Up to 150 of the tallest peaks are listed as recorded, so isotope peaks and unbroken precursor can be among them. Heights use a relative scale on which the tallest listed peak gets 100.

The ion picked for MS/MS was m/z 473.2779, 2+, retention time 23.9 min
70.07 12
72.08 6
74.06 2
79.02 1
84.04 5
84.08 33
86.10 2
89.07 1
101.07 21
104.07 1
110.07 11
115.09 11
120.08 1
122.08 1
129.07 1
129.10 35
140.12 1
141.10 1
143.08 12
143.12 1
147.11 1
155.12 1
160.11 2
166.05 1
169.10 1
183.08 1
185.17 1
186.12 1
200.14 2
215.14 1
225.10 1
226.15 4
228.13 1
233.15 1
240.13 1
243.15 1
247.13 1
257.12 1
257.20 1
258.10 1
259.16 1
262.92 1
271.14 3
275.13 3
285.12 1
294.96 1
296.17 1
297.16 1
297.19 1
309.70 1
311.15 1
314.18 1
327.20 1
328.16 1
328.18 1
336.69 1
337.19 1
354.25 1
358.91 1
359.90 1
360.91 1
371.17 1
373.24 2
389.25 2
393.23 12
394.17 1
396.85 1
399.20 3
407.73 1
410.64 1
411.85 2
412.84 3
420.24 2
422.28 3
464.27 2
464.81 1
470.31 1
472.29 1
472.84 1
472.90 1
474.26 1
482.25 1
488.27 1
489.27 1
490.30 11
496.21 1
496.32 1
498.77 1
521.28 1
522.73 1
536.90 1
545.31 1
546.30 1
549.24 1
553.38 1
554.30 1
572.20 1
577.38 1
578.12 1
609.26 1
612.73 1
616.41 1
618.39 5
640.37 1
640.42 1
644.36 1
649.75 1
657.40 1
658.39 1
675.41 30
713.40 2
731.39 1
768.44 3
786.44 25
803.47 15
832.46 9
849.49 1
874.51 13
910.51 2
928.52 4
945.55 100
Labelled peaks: 233.15 is y2 +TL, 389.25 is y3 +R, 490.30 is y4 +T, 618.39 is y5 +K, 309.70 is y5(2+), 675.41 is y6 +G, 803.47 is y7 +Q, 874.51 is y8 +A, 143.08 is b2 +AA, 271.14 is b3 +Q, 328.16 is b4 +G, 713.40 is b7 +KTR, 407.73 is b8(2+) +T, 215.14 is y2-H2O, 472.29 is y4-H2O, 657.40 is y6-H2O, 658.39 is y6-NH3, 786.44 is y7-NH3, 393.23 is y7-H2O(2+), 115.09 is a2, 243.15 is a3, 464.27 is precursor-H2O(2+), 945.55 is precursor, 257.12 is int(AQG), 314.18 is int(QGK), 74.06 is imm. T, 84.04 is imm. Q-NH3, 84.08 is imm. K-NH3, 86.10 is imm. L/I, 101.07 is imm. Q
Putative peptide: AAQGKTRTL
Assignment confidence: secure, 99%
Other contenders: -
Modifications: none; Chemical formula: C39H72N14O13; Monoisotopic mass: 944.5403 Da; Error: +1.0 ppm; Share of listed intensity explained: 67%; Bond coverage: 8 of 8; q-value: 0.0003; Species: Homo sapiens; Neutral mass: 944.541 Da

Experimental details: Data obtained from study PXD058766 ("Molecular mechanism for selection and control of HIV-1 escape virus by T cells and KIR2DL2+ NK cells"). The study's record names Homo sapiens and Human immunodeficiency virus 1. The peptides under study were measured in the absence of a protease digestion step. Spectrometer: Q Exactive HF.